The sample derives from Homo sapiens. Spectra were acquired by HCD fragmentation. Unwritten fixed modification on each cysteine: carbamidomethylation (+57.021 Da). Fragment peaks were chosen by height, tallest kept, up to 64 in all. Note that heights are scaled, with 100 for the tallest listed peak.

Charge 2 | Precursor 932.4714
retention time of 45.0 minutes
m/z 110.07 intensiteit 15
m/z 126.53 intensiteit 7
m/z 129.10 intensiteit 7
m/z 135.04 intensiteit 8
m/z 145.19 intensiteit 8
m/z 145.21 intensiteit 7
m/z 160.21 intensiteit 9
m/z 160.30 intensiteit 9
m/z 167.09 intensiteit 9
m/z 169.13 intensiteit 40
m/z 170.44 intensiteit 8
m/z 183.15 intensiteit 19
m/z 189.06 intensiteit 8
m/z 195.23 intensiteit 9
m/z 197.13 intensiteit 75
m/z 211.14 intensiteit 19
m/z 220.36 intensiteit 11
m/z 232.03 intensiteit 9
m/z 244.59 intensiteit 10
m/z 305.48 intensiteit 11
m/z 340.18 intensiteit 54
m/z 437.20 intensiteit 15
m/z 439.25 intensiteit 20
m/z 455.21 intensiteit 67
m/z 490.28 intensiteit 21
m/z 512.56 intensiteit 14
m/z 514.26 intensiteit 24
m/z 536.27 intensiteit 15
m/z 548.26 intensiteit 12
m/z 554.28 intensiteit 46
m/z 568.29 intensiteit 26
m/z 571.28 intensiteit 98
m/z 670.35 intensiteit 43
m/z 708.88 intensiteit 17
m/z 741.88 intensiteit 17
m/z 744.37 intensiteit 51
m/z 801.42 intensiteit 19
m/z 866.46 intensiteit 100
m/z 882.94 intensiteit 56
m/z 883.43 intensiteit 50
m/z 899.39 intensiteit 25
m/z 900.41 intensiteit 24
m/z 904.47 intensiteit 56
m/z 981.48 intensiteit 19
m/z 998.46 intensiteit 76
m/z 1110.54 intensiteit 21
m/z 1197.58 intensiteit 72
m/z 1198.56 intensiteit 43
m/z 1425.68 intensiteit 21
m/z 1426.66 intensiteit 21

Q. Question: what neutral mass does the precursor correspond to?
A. Using (m/z − 1.00728) × 2, the mass is 1862.928 Da.

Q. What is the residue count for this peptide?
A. Length: 18 residues.

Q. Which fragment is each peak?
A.
110.07  immonium H
169.13  a2
183.15  int(PL-CO)
197.13  b2
211.14  int(PL)
340.18  int(PLE)
439.25  b4
455.21  int(PLED)
490.28  int(PVVGH)
514.26  y5
536.27  b5-H2O
554.28  b5
568.29  int(PLEDL)
571.28  y6
670.35  y7
744.37  b14^2+
866.46  y9
882.94  y17^2+
883.43  b8
981.48  y10
998.46  b9
1110.54  y11
1197.58  y12
1425.68  y14

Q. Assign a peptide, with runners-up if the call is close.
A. VPLEDLSEDPVVGHLGTS (99%)

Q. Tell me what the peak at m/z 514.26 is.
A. m/z 514.26 corresponds to y5, i.e. the last 5 residues (HLGTS), charge 1+.

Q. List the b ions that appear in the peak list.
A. b2, b4, b5, b8, b9 and b14.

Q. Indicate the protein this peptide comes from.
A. tRNA (guanine-N(7)-)-methyltransferase (METTL1, Q9UBP6), residues 220 to 237.

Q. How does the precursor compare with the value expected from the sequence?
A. The m/z should be 932.4704 in theory, so the error is +1.1 ppm.